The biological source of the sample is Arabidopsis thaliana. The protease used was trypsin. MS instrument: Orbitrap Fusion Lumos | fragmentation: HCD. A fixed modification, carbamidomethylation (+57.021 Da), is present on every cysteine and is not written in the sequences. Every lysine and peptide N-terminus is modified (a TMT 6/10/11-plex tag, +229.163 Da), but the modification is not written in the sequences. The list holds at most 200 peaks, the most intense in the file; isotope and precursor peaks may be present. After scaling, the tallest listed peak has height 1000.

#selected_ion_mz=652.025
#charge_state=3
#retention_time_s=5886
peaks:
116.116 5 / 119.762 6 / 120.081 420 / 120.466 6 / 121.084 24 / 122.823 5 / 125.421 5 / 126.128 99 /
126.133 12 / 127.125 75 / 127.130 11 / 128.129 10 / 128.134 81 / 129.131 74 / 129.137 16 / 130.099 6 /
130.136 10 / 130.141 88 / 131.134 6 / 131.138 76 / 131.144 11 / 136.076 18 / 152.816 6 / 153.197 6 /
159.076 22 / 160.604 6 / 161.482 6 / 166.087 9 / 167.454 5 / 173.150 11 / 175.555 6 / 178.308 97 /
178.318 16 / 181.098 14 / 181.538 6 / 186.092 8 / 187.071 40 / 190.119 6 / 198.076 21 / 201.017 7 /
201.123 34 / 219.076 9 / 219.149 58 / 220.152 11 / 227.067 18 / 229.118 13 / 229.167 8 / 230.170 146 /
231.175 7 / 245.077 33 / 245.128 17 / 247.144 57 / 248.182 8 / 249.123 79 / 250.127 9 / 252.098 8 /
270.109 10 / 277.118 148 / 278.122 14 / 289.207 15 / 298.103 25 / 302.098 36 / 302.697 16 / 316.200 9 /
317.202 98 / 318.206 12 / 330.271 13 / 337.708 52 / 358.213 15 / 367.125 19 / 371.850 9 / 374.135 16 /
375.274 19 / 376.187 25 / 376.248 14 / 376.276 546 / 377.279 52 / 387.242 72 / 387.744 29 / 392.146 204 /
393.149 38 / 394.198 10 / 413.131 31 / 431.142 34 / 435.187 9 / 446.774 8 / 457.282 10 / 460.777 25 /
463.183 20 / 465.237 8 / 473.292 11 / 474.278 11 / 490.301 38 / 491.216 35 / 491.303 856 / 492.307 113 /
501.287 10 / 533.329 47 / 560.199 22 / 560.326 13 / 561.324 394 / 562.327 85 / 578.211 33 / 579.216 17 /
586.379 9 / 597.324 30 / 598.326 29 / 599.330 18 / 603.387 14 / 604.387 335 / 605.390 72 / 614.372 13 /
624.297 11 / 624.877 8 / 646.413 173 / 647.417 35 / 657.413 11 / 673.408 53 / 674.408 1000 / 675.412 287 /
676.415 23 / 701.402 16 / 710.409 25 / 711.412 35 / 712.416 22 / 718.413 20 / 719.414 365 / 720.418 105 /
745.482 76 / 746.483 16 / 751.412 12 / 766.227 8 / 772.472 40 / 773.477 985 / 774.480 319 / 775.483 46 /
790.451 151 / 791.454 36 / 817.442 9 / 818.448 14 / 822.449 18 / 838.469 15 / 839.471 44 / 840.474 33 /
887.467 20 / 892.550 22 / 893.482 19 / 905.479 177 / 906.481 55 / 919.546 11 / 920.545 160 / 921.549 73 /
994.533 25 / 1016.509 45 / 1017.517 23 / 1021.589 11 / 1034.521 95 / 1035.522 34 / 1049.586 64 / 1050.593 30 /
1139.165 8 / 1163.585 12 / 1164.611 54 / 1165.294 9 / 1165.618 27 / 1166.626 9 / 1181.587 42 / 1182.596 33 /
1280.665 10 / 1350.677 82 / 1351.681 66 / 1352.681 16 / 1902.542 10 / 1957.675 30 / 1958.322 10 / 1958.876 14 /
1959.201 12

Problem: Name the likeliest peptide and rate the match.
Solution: SPFIVFEDADIDK, probability 99%

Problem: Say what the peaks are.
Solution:
- b4, 674.41
- b5, 773.48
- y2, 491.30
- y1, 376.28
- imm F, 120.08
- b3, 561.32
- y4, 719.41
- y3, 604.39
- b5 13C, 774.48
- b4 13C, 675.41
- int FED, 392.15
- y6, 905.48
- a4, 646.41
- b6, 920.55
- y5, 790.45
- int FE, 277.12
- whole tag, 230.17
- y2 13C, 492.31
- y4 13C, 720.42
- reporter, 126.13
- b1, 317.20
- y7, 1034.52
- reporter, 130.14
- b3 13C, 562.33
- b10, 1350.68
- reporter, 128.13
- int FE-28, 249.12
- a5, 745.48
- reporter, 131.14
- reporter, 127.13
- reporter, 129.13
- b6 13C, 921.55
- y3 13C, 605.39
- b10 13C, 1351.68
- b7, 1049.59
- int VF-28, 219.15
- int VF, 247.14
- y6 13C, 906.48
- b8, 1164.61
- y1 13C, 377.28
- a3, 533.33
- b5 13C2, 775.48
- y7-18, 1016.51
- y8, 1181.59
- int DA, 187.07
- int FED 13C, 393.15
- y5 13C, 791.45
- int DAD, 302.10
- a4 13C, 647.42
- int VFED, 491.22
- y7 13C, 1035.52
- int EDAD, 431.14
- int DI-28, 201.12
- int ED, 245.08
- y8 13C, 1182.60
- b7 13C, 1050.59
- b8 13C, 1165.62
- int VFE, 376.19
- imm F 13C, 121.08
- b4 13C2, 676.42
- y7-18 13C, 1017.52
- a6, 892.55
- int DA-28, 159.08
- y6-18, 887.47
- int FEDA, 463.18
- int ED-18, 227.07
- int PF, 245.13
- int FED-18, 374.14
- y4-18, 701.40
- a5 13C, 746.48
- b10 13C2, 1352.68
- reporter, 129.14
- y3(2+), 302.70
- a1, 289.21
- int PFI, 358.21
- int FE 13C, 278.12
- int DI, 229.12
- reporter, 126.13
- b1 13C, 318.21
- y8-18, 1163.59
- y2-18, 473.29
- reporter, 131.14
- a7, 1021.59
- int VF-28 13C, 220.15
- y2-17, 474.28
- reporter, 127.13
- y9, 1280.67
- reporter, 128.13
- int PFIV, 457.28
- reporter, 130.14
- int FE-28 13C, 250.13
- b8 13C2, 1166.63
- y3-18, 586.38
- whole tag 13C, 231.18
- reporter, 131.13

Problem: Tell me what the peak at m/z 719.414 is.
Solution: The peak at m/z 719.414 is assigned to y4, which represents the last 4 residues (DIDK), charge 1+.

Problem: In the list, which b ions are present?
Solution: b1, b3, b4, b5, b6, b7, b8 and b10.

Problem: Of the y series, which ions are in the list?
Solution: y1, y2, y3, y4, y5, y6, y7, y8 and y9.

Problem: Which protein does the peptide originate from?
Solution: Aldehyde dehydrogenase family 2 member B4, mitochondrial (ALDH2B4, Q9SU63), residues 310 to 322; it is shared, with other genes numbering 3.